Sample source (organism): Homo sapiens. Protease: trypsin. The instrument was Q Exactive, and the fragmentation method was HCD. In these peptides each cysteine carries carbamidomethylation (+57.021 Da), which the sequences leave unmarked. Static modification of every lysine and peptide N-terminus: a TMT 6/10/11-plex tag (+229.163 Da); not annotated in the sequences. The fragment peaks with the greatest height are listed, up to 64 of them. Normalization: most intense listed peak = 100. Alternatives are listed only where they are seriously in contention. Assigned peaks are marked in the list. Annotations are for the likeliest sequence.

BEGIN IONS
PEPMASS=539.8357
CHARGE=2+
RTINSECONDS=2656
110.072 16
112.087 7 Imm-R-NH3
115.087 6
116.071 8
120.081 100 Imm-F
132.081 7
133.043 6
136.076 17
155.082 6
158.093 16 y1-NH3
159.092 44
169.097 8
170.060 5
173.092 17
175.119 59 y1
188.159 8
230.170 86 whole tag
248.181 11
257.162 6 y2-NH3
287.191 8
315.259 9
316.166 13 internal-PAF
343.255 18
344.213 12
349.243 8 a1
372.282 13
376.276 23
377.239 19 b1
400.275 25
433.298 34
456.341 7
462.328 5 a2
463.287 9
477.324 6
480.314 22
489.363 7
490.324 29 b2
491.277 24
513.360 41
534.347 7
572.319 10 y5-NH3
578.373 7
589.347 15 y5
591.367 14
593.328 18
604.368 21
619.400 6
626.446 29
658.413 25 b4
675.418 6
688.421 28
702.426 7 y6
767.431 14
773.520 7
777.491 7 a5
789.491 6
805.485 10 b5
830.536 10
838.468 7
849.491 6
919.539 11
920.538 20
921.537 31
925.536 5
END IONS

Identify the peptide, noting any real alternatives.
FLPAFVR
Posterior probability: 98%
Another precursor seems to contribute: GILLFGPPGTGK/3 at m/z 539.01, with y1 376.276, b2 400.275, y2 433.298, b3 513.360, y3 534.347, y4 591.367, b4 626.446, y5 688.421, b6 830.536